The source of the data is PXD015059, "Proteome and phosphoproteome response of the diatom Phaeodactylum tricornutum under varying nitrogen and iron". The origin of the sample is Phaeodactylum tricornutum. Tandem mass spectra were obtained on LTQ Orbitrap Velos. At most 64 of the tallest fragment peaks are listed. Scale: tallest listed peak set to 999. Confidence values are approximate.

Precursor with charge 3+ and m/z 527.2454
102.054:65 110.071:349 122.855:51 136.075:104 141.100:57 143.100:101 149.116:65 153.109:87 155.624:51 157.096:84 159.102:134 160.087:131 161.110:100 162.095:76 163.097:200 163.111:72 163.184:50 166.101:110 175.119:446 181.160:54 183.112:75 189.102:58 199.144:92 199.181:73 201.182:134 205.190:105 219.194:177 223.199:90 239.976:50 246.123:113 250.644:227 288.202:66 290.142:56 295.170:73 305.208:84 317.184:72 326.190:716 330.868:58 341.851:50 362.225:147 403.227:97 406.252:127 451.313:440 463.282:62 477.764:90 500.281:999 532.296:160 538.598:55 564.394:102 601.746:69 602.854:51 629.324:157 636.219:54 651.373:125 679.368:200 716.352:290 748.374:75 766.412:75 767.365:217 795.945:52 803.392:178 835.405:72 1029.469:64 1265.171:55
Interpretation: [+304.2054]-TGS[+79.9663]FSSEPLDR (0.98)
Mods: an iTRAQ 8-plex tag on the N-terminus and phosphorylation on S3
Molecular formula: C57[13C]7H103N17[15N]O26P
Monoisotopic mass: 1578.7234 Da
Precursor error: -5.7 ppm
Intensity explained: 37%
Neutral mass: 1578.714 Da
Marked peaks: 102.054 = imm. E, 175.119 = y1+, 250.644 = y4++, 290.142 = y2+, 305.208 = intact tag, 403.227 = y3+, 406.252 = b1+, 463.282 = b2+, 500.281 = y4+, 532.296 = b3-H3PO4+, 629.324 = y5+, 679.368 = b4-H3PO4+, 716.352 = y6+, 766.412 = b5-H3PO4+, 803.392 = y7+